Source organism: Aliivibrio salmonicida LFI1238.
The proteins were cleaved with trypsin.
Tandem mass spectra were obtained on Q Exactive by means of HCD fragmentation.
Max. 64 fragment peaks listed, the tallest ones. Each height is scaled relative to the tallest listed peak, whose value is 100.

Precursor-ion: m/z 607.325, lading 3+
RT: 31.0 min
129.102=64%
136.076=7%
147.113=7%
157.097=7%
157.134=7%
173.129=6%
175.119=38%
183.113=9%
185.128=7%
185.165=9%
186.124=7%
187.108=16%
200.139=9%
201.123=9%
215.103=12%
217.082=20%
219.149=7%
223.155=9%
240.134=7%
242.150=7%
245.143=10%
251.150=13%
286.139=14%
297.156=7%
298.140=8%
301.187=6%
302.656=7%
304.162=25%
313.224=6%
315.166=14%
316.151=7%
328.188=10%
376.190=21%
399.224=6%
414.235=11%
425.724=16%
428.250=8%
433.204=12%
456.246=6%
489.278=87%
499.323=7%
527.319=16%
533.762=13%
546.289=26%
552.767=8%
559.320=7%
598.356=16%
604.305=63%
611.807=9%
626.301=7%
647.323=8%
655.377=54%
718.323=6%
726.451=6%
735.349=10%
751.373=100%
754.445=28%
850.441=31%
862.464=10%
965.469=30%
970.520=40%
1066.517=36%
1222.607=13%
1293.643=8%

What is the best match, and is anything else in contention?
KADVLAGVTDVFN[+0.9840]GKER
Conf.: 99%

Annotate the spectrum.
y6 (751.373) | y4 (489.278) | internal GV-28 (129.102) | y5 (604.305) | b7 (655.377) | b10 (970.520) | y1 (175.119) | y9 (1066.517) | y7 (850.441) | y8 (965.469) | b8 (754.445) | y2 (304.162) | y6^2 (376.190) | internal TD (217.082) | y7^2 (425.724) | b5 (527.319) | internal DV-28 (187.108) | b6 (598.356) | b3 (315.166) | internal ADV (286.139) | y9^2 (533.762) | y11 (1222.607) | internal DV (215.103) | b4 (414.235) | y4^2 (245.143) | internal DVL (328.188) | y11^2 (611.807) | b2 (200.139) | internal VT (201.123) | b2-17 (183.113) | y12 (1293.643) | y12^2 (647.323) | b9^2 (428.250) | b3-17 (298.140) | b3-18 (297.156) | internal LAG (242.150) | internal GK (186.124) | internal GV (157.097) | internal LA (185.128) | y5^2 (302.656) | a5 (499.323) | internal LA-28 (157.134) | internal VTD (316.151) | a8 (726.451) | internal ADVL (399.224) | internal VT-28 (173.129)

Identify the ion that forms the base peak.
m/z 751.373 is assigned as y6, that is, the last 6 residues (FNGKER), charge 1+.